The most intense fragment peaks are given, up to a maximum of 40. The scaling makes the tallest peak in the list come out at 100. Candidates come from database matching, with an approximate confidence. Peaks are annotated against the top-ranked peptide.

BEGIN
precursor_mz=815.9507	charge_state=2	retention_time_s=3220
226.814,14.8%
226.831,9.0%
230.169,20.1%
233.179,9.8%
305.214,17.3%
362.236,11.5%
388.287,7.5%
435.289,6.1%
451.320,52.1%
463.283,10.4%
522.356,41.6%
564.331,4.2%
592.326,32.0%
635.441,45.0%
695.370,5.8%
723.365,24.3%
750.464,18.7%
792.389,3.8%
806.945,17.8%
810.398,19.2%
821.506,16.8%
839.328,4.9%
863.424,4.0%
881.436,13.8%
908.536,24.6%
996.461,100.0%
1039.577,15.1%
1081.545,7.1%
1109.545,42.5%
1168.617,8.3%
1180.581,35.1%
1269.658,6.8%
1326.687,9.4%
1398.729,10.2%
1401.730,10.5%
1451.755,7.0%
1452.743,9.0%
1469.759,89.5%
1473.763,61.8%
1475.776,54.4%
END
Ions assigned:
tag ion 305.214
b1 362.236
a2 435.289
y1 451.320
b2 463.283
y2 522.356
a3 564.331
b3 592.326
y3 635.441
a4 695.370
b4 723.365
y4 750.464
b5-H2O 792.389
prec-H2O++ 806.945
b5 810.398
y5 821.506
b6-H2O 863.424
b6 881.436
y6 908.536
b7 996.461
y7 1039.577
a8 1081.545
b8 1109.545
y8 1168.617
b9 1180.581
y9 1269.658
Proposed peptides:
1) [+304.2071]-GTEMSADIAK[+304.2071] [very strong, 99%]
Mods: a TMTpro tag on the N-terminus and a TMTpro tag on K10 | Chemical formula: C57[13C]14H121N13[15N]4O23S | Calculated monoisotopic mass: 1629.8893 Da | Error: -1.5 ppm | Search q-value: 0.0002 | Observed mass: 1629.887 Da | Residues the ladder does not order: none

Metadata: Proteolysis was carried out with trypsin. Instrument | Orbitrap Fusion Lumos.